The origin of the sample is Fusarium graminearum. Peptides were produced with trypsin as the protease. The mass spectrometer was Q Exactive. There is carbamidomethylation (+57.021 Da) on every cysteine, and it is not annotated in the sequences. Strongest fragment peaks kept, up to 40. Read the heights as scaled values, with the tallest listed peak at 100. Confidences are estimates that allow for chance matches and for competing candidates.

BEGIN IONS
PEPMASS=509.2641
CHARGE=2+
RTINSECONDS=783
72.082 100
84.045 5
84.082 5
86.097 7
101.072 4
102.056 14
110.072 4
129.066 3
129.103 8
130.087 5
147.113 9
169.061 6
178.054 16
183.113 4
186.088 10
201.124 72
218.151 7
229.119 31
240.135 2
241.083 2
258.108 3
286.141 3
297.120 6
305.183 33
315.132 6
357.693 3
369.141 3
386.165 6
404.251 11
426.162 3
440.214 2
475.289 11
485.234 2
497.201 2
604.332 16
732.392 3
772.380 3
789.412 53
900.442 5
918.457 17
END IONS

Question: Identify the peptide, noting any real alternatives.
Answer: VEGQEAVSAK
Confidence: 99%

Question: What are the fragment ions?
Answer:
ion	m/z
Imm-V	72.082
Imm-E-H2O	84.045
Imm-K-NH3	84.082
Imm-Q	101.072
Imm-E	102.056
y1-H2O	129.103
y1-NH3	130.087
y1	147.113
GQ internal	186.088
a2	201.124
y2	218.151
b2	229.119
QE internal	258.108
b3	286.141
EGQ-H2O internal	297.120
y3	305.183
EGQ internal	315.132
y7-H2O^2	357.693
GQEA internal	386.165
y4	404.251
y5	475.289
y6	604.332
y7	732.392
y8-NH3	772.380
y8	789.412
y9-H2O	900.442
y9	918.457

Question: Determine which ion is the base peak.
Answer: Ion: Imm-V. m/z: 72.082. Corresponds to the immonium ion of valine.

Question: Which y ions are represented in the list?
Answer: y1, y2, y3, y4, y5, y6, y7, y8 and y9.